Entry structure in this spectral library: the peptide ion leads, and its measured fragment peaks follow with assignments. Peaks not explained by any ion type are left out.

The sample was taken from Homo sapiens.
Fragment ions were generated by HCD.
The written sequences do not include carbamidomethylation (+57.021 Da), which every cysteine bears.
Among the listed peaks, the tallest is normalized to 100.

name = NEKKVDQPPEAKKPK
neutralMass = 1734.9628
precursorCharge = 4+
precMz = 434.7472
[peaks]
129.102 → 100 (y1-H2O), 447.774 → 22 (y8^2), 286.199 → 19 (y5^2), 102.055 → 17 (imm(E)), 244.165 → 13 (y2),
430.491 → 12 (parent-NH3^4), 438.767 → 12 (y8-H2O^2), 226.153 → 11 (y2-H2O), 503.290 → 8 (y9-NH3^2), 498.300 → 8 (y13^3),
399.248 → 8 (y7^2), 216.097 → 7 (a2), 430.742 → 7 (parent-NH3^4 M+1), 797.486 → 7 (y7), 147.113 → 6 (y1),
244.092 → 5 (b2), 390.243 → 5 (y7-H2O^2), 430.247 → 5 (parent-H2O^4), 101.071 → 5 (imm(Q)), 298.139 → 5 (PEA internal),
372.262 → 5 (y3), 554.330 → 4 (PEAKK internal), 541.314 → 4 (y14^3), 421.728 → 4 (b7^2), 354.250 → 4 (y3-H2O),
328.233 → 4 (AKK internal), 130.087 → 3 (y1-NH3), 682.894 → 2 (y12^2), 571.391 → 2 (y5), 500.355 → 2 (y4),
599.356 → 2 (b5), 779.476 → 2 (y7-H2O), 651.377 → 2 (PPEAKK internal), 349.178 → 2 (b6-NH3^2)
Certainty: almost certain

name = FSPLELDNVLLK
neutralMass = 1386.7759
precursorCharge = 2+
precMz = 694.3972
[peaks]
577.348 → 100 (y10^2), 943.550 → 56 (y8), 183.150 → 38 (PL-CO internal), 814.510 → 34 (y7), 1056.636 → 28 (y9),
211.145 → 25 (PL internal), 1153.685 → 23 (y10), 207.114 → 17 (a2), 120.081 → 16 (imm(F)), 701.421 → 16 (y6),
340.190 → 15 (PLE internal), 147.113 → 12 (y1), 260.197 → 10 (y2), 235.108 → 10 (b2), 129.103 → 4 (y1-H2O),
586.397 → 4 (y5), 373.282 → 4 (y3), 620.866 → 3 (y11^2), 568.296 → 3 (PLELD internal), 568.839 → 3 (y10-NH3^2),
442.228 → 3 (LDNV internal), 314.149 → 3 (b3-H2O), 332.162 → 3 (b3), 130.087 → 3 (y1-NH3), 329.148 → 2 (DNV internal),
298.176 → 2 (SPL internal), 427.221 → 2 (SPLE internal)
Certainty: almost certain

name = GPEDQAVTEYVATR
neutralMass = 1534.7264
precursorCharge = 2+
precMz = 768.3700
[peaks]
839.425 → 100 (y7), 938.492 → 84 (y8), 1009.531 → 84 (y9), 155.081 → 34 (b2), 399.150 → 31 (b4),
1252.615 → 27 (y11), 127.087 → 26 (a2), 609.336 → 24 (y5), 284.124 → 24 (b3), 738.378 → 22 (y6),
347.203 → 17 (y3), 342.129 → 16 (PED internal), 527.208 → 16 (b5), 598.246 → 15 (b6), 227.102 → 14 (PE internal),
446.273 → 12 (y4), 175.119 → 12 (y1), 1120.560 → 10 (y10-NH3), 580.233 → 10 (b6-H2O), 1381.659 → 9 (y12),
510.184 → 9 (b5-NH3), 509.197 → 8 (b5-H2O), 470.189 → 7 (PEDQ internal), 244.092 → 7 (DQ internal), 276.167 → 7 (y2),
256.128 → 7 (a3), 381.139 → 6 (b4-H2O), 739.860 → 6 (y13^2), 266.114 → 6 (b3-H2O), 759.363 → 6 (parent-H2O^2),
697.319 → 6 (b7), 679.310 → 3 (b7-H2O), 136.075 → 3 (imm(Y)), 680.294 → 3 (b7-NH3), 315.130 → 3 (DQA internal),
245.076 → 2 (ED internal), 227.067 → 2 (ED-H2O internal), 158.093 → 2 (y1-NH3), 324.118 → 2 (PED-H2O internal), 173.092 → 1 (AT internal),
199.108 → 1 (PE-CO internal)
Certainty: almost certain